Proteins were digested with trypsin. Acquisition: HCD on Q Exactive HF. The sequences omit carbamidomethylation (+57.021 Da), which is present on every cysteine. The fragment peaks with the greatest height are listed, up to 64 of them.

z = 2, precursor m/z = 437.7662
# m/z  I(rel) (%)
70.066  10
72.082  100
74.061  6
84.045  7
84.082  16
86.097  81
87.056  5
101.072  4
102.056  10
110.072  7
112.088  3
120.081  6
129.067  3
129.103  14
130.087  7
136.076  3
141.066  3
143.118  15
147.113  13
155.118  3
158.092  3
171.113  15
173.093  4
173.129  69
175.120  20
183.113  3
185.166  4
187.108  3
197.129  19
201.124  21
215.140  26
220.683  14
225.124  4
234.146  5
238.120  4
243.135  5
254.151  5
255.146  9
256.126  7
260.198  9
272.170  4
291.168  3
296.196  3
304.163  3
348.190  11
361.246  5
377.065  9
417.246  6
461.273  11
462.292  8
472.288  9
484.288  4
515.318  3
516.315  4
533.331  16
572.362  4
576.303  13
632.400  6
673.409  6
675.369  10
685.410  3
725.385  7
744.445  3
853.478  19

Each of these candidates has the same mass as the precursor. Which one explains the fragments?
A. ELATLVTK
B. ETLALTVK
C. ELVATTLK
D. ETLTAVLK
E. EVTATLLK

The peptide is ELVATTLK (C).

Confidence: confident
Fragment assignments: 72.082 [imm(V)], 86.097 [imm(L/I)], 215.140 [a2], 84.082 [imm(K-NH3)], 533.331 [y5], 171.113 [internal VA], 143.118 [internal VA-CO], 129.103 [y1-H2O], 147.113 [y1], 102.056 [a1], 260.198 [y2], 462.292 [y4], 84.045 [imm(E-H2O)], 130.087 [y1-NH3], 632.400 [y6], 74.061 [imm(T)], 361.246 [y3], 243.135 [b2], 225.124 [b2-H2O], 173.093 [internal AT], 515.318 [y5-H2O]